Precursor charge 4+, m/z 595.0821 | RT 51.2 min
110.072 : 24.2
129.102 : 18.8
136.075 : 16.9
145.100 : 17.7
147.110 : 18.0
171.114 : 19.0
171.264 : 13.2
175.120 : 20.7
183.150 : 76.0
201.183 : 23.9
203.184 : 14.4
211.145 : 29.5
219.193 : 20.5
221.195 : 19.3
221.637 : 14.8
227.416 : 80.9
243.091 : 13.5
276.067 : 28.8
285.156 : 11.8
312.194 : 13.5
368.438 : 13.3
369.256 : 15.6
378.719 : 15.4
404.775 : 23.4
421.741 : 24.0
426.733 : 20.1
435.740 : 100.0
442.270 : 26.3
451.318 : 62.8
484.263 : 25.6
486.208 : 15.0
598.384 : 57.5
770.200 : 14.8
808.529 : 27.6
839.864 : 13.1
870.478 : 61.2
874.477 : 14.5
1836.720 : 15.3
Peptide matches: {"(+304.21)-HVNTNPLC(+57.02)DLTPIFK(+304.21)": 0.99}
Modified residues: an iTRAQ 8-plex tag on the N-terminus, carbamidomethylation on C8 and an iTRAQ 8-plex tag on K15
Bonds covered: 7 of 14
Residues the ladder does not order: V2-T4, L7-T11, P12-I13
Fragment ions:
451.318: y1
598.384: y2
808.529: y4
442.270: b1
221.637: b1++
378.719: b4++
870.478: b5
435.740: b5++
484.263: b6++
426.733: b5-H2O++
183.150: PL-CO internal
211.145: PL internal
276.067: C(+57.02)D internal
312.194: LTP internal
110.072: immonium H

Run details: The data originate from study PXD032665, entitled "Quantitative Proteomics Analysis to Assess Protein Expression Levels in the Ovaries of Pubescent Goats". The sample analysed here came from Capra hircus. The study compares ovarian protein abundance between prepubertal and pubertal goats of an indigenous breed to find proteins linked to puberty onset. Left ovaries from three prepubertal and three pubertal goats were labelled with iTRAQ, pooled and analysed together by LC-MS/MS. Recorded for this sample: strain: Anhui white goat; material: ovary; itraq mix: prepubertal and pubertal ovaries. Proteins were cut into peptides with trypsin. The peptides were measured on Q Exactive HF.